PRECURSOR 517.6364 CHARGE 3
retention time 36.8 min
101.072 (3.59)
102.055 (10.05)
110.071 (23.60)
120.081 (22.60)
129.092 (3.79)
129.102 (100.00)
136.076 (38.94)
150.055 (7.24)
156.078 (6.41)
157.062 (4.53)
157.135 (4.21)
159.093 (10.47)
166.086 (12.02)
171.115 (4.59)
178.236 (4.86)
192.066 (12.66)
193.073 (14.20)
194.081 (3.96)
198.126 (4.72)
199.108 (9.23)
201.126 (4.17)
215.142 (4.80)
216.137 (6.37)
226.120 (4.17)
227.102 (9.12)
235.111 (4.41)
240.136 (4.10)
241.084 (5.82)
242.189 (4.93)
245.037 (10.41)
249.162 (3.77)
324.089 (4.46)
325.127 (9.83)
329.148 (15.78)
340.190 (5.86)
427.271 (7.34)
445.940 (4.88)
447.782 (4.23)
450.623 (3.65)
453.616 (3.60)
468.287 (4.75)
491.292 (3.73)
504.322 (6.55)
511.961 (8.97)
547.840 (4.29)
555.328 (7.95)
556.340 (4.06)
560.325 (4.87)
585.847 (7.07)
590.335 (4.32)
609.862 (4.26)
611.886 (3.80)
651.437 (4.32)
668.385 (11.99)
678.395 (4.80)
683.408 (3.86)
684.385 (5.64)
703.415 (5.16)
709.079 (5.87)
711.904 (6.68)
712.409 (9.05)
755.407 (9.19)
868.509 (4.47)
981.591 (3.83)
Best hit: KSPELKIANKIYF
Estimated confidence: confident, 99%
Elemental formula: C74H119N17O19; Calculated mass: 1549.8868 Da; Share of listed intensity explained: 35%; Cleavages seen: 9 of 12; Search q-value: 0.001; From protein: Serine protease inhibitor 3/4 isoform X1 (LOC103518206, A0A3Q0JCE8); Protein positions: 64-76; Order taken from the database: P3-K6
Fragment ions: 102.055: imm. E, 120.081: imm. F, 136.076: imm. Y, 166.086: y1, 198.126: b2-H2O, 199.108: b2-NH3, 216.137: b2, 329.148: y2, 491.292: b9(2+), 511.961: precursor-NH3(3+), 555.328: b10(2+), 611.886: b11(2+), 668.385: y11(2+), 683.408: b6, 684.385: y5, 711.904: y12(2+), 712.409: y12(2+) iso1, 755.407: y6, 868.509: y7, 981.591: b9

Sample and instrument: Species: Diaphorina citri. Which protease was used? None; the peptides were measured undigested. Data were collected on Orbitrap Fusion Lumos.